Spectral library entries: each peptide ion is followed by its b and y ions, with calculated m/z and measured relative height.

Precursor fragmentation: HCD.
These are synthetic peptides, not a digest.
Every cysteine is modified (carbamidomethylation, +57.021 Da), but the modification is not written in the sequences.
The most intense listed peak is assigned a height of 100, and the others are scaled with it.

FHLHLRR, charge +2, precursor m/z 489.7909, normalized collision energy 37
175.119 | 77.5 y1; 285.135 | 100.0 b2; 347.727 | 10.9 y5 2+; 398.219 | 25.2 b3; 416.257 | 32.1 y6 2+
535.278 | 2.6 b4; 581.363 | 16.7 y4; 648.362 | 2.4 b5; 694.447 | 17.9 y5; 804.463 | 7.2 b6

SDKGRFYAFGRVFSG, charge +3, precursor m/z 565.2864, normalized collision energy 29
163.071 | 3.8 y2; 203.066 | 4.1 b2; 272.646 | 1.4 b5 2+; 310.140 | 0.4 y3; 331.161 | 0.3 b3
346.180 | 0.7 b6 2+; 385.203 | 2.0 y7 2+; 420.722 | 0.6 y8 2+; 427.711 | 3.4 b7 2+; 463.230 | 4.5 b8 2+
536.764 | 1.3 b9 2+; 544.284 | 0.7 b5; 565.275 | 100.0 b10 2+; 622.331 | 9.6 y6; 643.325 | 1.1 b11 2+
653.838 | 0.5 y11 2+; 682.349 | 23.9 y12 2+; 691.352 | 0.7 b6; 692.860 | 1.1 b12 2+; 746.396 | 17.2 y13 2+
766.394 | 3.4 b13 2+; 769.399 | 11.3 y7; 803.910 | 3.0 y14 2+; 809.910 | 1.3 b14 2+; 840.436 | 6.8 y8
854.416 | 1.0 b7; 925.453 | 1.9 b8; 1003.500 | 0.8 y9; 1150.568 | 0.4 y10

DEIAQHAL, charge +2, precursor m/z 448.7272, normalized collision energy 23
132.102 | 3.2 y1; 203.139 | 2.4 y2; 245.077 | 100.0 b2; 270.150 | 1.0 y5 2+; 326.692 | 19.1 y6 2+
340.198 | 19.5 y3; 347.661 | 1.0 b6 2+; 358.161 | 15.8 b3; 383.180 | 0.8 b7 2+; 429.198 | 3.6 b4
468.257 | 13.7 y4; 539.294 | 91.9 y5; 557.257 | 0.5 b5; 652.378 | 76.5 y6; 694.315 | 1.6 b6
765.353 | 2.8 b7; 781.420 | 0.4 y7

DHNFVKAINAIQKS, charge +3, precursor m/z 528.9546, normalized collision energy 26
106.050 | 17.3 y1; 234.145 | 42.4 y2; 253.093 | 100.0 b2; 330.687 | 3.7 y6 2+; 362.203 | 17.5 y3
367.136 | 18.2 b3; 371.188 | 3.1 b6 2+; 387.229 | 4.3 y7 2+; 406.706 | 28.9 b7 2+; 422.748 | 4.2 y8 2+
463.248 | 23.5 b8 2+; 475.287 | 17.5 y4; 486.795 | 16.0 y9 2+; 514.204 | 26.2 b4; 520.270 | 14.6 b9 2+
536.330 | 15.5 y10 2+; 546.325 | 22.5 y5; 555.788 | 58.9 b10 2+; 609.864 | 22.4 y11 2+; 612.330 | 36.1 b11 2+
613.273 | 48.4 b5; 660.367 | 48.1 y6; 666.885 | 95.9 y12 2+; 676.359 | 43.6 b12 2+; 741.368 | 7.7 b6
773.452 | 12.7 y7; 812.405 | 10.3 b7; 844.489 | 13.1 y8; 925.489 | 4.5 b8; 972.584 | 6.5 y9
1110.569 | 4.8 b10; 1223.653 | 4.3 b11

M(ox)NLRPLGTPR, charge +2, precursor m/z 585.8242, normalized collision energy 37
175.119 | 52.5 y1; 262.086 | 6.5 b2; 272.166 | 16.1 y5 2+; 272.172 | 16.1 y2; 320.692 | 4.1 y6 2+
398.743 | 6.2 y7 2+; 455.285 | 7.2 y8 2+; 512.307 | 16.7 y9 2+; 543.325 | 7.0 y5; 640.378 | 100.0 y6
899.477 | 7.9 b8

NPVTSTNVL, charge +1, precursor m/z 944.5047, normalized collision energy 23
212.103 | 3.8 b2; 311.171 | 10.0 b3; 345.213 | 0.5 y3; 412.219 | 21.1 b4; 446.261 | 0.9 y4
499.251 | 5.5 b5; 533.293 | 1.8 y5; 600.299 | 9.2 b6; 634.341 | 16.0 y6; 714.342 | 25.3 b7
733.409 | 2.5 y7; 813.410 | 100.0 b8; 830.462 | 11.2 y8

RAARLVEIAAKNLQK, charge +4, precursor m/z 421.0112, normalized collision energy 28
147.113 | 24.0 y1; 251.653 | 1.2 y4 2+; 266.164 | 0.7 b7 3+; 275.171 | 7.9 y2; 284.688 | 0.8 b5 2+
315.700 | 8.3 y5 2+; 327.538 | 0.8 b9 3+; 334.222 | 8.8 b6 2+; 351.217 | 8.8 b10 3+; 351.219 | 8.8 y6 2+
386.737 | 5.3 y7 2+; 388.255 | 10.7 y3; 393.916 | 3.2 b11 3+; 398.743 | 92.0 b7 2+; 431.930 | 21.6 b12 3+
443.279 | 6.2 y8 2+; 455.284 | 64.1 b4; 455.285 | 64.1 b8 2+; 469.625 | 21.4 b13 3+; 490.804 | 88.8 b9 2+
502.298 | 38.1 y4; 507.801 | 1.7 y9 2+; 526.322 | 100.0 b10 2+; 557.335 | 1.7 y10 2+; 590.370 | 33.2 b11 2+
613.877 | 0.8 y11 2+; 630.393 | 11.2 y5; 647.391 | 7.5 b12 2+; 701.430 | 9.9 y6; 703.933 | 4.4 b13 2+
772.468 | 3.9 y7

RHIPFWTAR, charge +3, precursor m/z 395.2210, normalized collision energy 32
147.587 | 6.6 b2 2+; 174.106 | 0.9 y3 2+; 175.119 | 46.7 y1; 204.129 | 6.4 b3 2+; 246.156 | 13.4 y2
252.656 | 7.8 b4 2+; 267.145 | 0.7 y4 2+; 294.167 | 83.2 b2; 326.190 | 0.9 b5 2+; 340.679 | 0.8 y5 2+
347.204 | 49.1 y3; 407.251 | 100.0 b3; 504.304 | 1.2 b4; 533.283 | 94.9 y4; 651.373 | 13.6 b5
680.352 | 53.0 y5; 777.404 | 27.5 y6